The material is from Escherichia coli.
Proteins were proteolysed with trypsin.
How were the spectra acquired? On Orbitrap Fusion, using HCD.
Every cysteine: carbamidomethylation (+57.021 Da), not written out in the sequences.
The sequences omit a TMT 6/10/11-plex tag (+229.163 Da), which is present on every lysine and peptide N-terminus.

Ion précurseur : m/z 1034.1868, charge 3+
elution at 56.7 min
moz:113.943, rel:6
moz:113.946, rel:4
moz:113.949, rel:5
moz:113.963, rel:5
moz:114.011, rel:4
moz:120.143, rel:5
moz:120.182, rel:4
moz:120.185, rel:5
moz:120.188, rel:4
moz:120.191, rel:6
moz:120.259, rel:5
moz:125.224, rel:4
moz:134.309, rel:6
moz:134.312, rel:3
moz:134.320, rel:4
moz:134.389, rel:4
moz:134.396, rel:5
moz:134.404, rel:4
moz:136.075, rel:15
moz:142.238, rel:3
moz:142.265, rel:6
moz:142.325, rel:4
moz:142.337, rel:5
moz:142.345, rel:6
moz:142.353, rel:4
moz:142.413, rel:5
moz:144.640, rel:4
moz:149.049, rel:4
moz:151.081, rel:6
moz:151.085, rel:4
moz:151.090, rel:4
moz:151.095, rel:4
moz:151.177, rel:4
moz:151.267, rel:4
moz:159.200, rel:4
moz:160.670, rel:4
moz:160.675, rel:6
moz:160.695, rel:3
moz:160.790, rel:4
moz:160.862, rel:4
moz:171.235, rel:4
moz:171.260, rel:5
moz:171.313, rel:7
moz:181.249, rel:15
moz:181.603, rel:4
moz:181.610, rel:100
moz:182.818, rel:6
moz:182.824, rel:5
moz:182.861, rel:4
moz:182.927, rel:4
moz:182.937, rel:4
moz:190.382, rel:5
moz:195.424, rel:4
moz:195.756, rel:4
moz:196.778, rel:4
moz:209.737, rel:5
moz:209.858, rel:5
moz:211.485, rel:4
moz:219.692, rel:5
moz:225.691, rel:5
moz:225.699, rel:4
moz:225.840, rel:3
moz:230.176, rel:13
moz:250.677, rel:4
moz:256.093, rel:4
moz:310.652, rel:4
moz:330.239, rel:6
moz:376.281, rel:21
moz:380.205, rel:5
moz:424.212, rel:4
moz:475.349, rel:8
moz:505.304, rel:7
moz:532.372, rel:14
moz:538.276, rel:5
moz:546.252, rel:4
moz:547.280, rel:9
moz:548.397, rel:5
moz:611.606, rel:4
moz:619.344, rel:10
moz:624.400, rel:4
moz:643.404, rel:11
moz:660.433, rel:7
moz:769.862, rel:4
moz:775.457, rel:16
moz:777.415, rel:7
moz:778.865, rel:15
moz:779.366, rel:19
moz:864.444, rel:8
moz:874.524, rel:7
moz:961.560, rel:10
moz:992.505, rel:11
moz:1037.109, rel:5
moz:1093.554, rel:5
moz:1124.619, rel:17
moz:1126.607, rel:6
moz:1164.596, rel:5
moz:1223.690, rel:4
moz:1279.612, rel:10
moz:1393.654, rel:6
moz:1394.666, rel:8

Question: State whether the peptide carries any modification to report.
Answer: No, there is none to report.

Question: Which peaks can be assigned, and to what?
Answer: 376.281 y1 +K, 475.349 y2 +V, 532.372 y3 +G, 660.433 y4 +Q, 775.457 y5 +D, 874.524 y6 +V, 961.560 y7 +S, 1124.619 y8 +Y, 1223.690 y9 +V, 505.304 b2 +QF, 619.344 b3 +N, 777.415 b5 +TG, 864.444 b6 +S, 992.505 b7 +Q, 1093.554 b8 +T, 1164.596 b9 +A, 1279.612 b10 +D, 1393.654 b11 +N, 643.404 y4-17, 330.239 a1, 136.075 Y immonium, 1394.666 b11 iso1

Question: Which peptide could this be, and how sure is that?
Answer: QFNTGSQTADNYYASVYSVDQGVK, 99%